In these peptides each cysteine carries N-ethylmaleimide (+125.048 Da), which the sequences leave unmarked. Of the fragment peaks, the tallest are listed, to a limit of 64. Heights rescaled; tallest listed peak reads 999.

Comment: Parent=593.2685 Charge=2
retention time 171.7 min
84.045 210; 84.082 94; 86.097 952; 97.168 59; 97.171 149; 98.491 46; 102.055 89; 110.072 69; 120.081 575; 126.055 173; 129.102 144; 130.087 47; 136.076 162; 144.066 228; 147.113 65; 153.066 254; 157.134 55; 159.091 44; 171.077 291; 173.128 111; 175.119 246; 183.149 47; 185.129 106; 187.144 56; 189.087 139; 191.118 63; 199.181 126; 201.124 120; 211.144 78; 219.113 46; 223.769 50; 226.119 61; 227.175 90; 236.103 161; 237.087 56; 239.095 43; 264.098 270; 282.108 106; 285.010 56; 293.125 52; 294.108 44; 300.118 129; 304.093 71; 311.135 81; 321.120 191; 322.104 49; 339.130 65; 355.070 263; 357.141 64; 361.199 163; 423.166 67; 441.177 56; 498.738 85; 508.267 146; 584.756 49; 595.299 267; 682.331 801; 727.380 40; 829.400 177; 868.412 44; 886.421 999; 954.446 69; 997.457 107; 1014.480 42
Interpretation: (+42.01)-EQGFSSFWR
Probability: 0.85
Could also be: anything else [0.15]
Mods: acetylation on the N-terminus | Formula: C55H72N14O16 | Theoretical neutral mass: 1184.5251 Da | Precursor mass error: -2.2 ppm | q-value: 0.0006 | Measured neutral mass: 1184.522 Da
What each peak is:
m/z 886.421: y7
m/z 682.331: y5
m/z 120.081: imm. F
m/z 595.299: y4
m/z 175.119: y1
m/z 144.066: a1
m/z 84.045: imm. E-H2O
m/z 829.400: y6
m/z 361.199: y2
m/z 508.267: y3
m/z 300.118: b2
m/z 997.457: y8-NH3
m/z 282.108: b2-H2O
m/z 102.055: imm. E
m/z 498.738: y8-H2O++
m/z 339.130: b3-H2O
m/z 357.141: b3
m/z 584.756: p-NH3++
m/z 159.091: imm. W
m/z 868.412: y7-H2O
m/z 1014.480: y8

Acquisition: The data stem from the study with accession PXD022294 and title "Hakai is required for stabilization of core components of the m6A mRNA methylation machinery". The sample analysed here came from Drosophila melanogaster. The proteins were cleaved with trypsin. Data were collected with HCD fragmentation on Q Exactive Plus.